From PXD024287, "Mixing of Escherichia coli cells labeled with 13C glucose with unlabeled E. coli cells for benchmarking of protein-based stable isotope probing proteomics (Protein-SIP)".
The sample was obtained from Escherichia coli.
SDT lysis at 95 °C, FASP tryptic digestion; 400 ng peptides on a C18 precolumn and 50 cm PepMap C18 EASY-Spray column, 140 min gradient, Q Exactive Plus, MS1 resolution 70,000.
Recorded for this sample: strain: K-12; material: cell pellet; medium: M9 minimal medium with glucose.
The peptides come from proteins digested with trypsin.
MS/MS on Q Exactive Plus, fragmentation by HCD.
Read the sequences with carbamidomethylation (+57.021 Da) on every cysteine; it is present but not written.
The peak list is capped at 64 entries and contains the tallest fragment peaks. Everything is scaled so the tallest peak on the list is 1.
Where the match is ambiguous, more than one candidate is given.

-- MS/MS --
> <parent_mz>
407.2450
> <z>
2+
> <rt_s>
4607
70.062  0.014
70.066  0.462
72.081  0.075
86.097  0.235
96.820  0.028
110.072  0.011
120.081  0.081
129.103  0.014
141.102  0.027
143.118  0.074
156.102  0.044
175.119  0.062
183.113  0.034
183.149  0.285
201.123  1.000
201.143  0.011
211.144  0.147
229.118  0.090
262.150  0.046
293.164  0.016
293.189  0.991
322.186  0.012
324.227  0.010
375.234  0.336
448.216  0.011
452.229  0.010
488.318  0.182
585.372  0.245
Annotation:
175.119: y1
262.150: y2
375.234: y3
488.318: y4
585.372: y5
293.189: y5++
229.118: b2
201.123: a2
183.149: internal IP-CO
211.144: internal IP
324.227: internal IPL
70.066: imm. P
86.097: imm. L/I
Proposed sequence: DIPLLSR
Posterior probability: 99%
Modified residues: none
Elemental formula: C36H64N10O11
Error: -0.2 ppm
Cleavages seen: 5 of 6
Source protein: Adenylosuccinate lyase (purB, P0AB89)
Protein positions: 163-169
Observed mass: 812.475 Da